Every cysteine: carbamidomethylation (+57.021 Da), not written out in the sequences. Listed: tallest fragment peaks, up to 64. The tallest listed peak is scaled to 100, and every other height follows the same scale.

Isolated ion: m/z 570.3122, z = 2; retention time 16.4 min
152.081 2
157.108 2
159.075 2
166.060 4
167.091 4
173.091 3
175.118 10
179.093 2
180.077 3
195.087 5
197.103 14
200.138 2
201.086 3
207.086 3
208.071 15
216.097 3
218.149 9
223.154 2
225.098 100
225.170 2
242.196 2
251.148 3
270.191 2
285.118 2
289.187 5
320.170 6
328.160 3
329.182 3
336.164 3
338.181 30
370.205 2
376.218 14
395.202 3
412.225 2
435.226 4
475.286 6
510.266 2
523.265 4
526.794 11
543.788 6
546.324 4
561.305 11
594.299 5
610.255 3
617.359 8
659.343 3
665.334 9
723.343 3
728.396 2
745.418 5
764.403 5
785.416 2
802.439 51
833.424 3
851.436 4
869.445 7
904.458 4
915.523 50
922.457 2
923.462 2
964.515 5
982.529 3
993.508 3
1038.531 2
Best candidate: SHLGQAAVSAAK
Estimated probability: 99%
Elemental formula: C48H82N16O16 | Calculated mass: 1138.6095 Da | Precursor error: +0.3 ppm | Intensity explained: 78% | Cleavages seen: 11 of 11 | Measured neutral mass: 1138.610 Da | Residues the ladder does not order: none
Peak labels:
225.10  b_2
802.44  y_9
915.52  y_10
338.18  b_3
376.22  y_4
197.10  a_2
526.79  y_11++
561.31  precursor-H2O++
665.33  b_7
218.15  y_2
617.36  y_7
475.29  y_5
320.17  b_3-H2O
594.30  b_6
289.19  y_3
764.40  b_8
745.42  y_8
546.32  y_6
523.27  b_5
904.46  b_10-H2O
851.44  b_9
251.15  int(HL)
207.09  b_2-H2O
395.20  b_4
328.16  int(GQAA)
993.51  b_11
329.18  int(AAVS)
833.42  b_9-H2O
223.15  int(HL-CO)
370.21  int(LGQA)
785.42  y_9-NH3
200.14  y_2-H2O
159.08  int(SA)
728.40  y_8-NH3

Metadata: The biological material was derived from Nicotiana benthamiana. Experimental condition: material: leaf; treatment: biotin labelling; time: 30 min; extract: streptavidin enrichment of biotinylated proteins. Peptides were produced with trypsin as the protease. Measured on Q Exactive (HCD).